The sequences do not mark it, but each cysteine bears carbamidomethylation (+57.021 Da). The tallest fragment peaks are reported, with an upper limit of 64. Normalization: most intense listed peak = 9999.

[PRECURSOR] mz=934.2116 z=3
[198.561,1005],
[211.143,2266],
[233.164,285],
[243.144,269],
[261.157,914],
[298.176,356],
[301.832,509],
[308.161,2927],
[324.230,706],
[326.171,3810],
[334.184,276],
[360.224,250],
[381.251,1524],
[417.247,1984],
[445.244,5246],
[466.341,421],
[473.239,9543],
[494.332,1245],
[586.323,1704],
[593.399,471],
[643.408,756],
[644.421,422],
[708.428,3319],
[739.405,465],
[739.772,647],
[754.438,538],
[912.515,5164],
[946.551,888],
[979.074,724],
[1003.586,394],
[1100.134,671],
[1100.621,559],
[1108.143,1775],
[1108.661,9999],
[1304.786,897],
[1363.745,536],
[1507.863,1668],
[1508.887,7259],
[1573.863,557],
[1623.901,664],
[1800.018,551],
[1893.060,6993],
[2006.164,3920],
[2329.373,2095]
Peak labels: 261.16: y(2) | 360.22: y(3) | 417.25: y(4) | 643.41: y(6) | 912.52: y(9) | 1507.86: y(14) | 754.44: y(14)^2+ | 946.55: y(18)^2+ | 1108.14: y(21)^2+ | 326.17: b(3) | 473.24: b(4) | 586.32: b(5) | 243.14: y(2)-H2O | 308.16: b(3)-H2O | 298.18: a(3) | 445.24: a(4) | 324.23: int. LPL | 381.25: int. PLIG | 494.33: int. PLIGL | 593.40: int. PLIGLV
Ranked matches: {"[-17.0265]-QTIFLPLIGLVDPEKLKPGDLIGVNK": "fairly confident"}
Modifications: cyclisation to pyroglutamate on the N-terminus
Theoretical neutral mass: 2799.6150 Da
Mass error: -0.7 ppm
Share of listed intensity explained: 48%
Bonds covered: 10 of 25
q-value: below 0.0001
Protein: 26S proteasome regulatory subunit 6A (SMACR_07333, A0A8S8ZH55)
Location: 151-176
Measured neutral mass: 2799.613 Da

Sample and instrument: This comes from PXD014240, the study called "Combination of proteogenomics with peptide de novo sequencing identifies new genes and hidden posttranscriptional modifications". Taxon: Sordaria macrospora. Sample details: strain: R19027 (wild type); genotype: wild type; genome: PRJNA391581; material: mycelium; time: 7 days; medium: BMM liquid medium; method: trypsin digestion, pH 8. Peptides were produced with trypsin as the protease.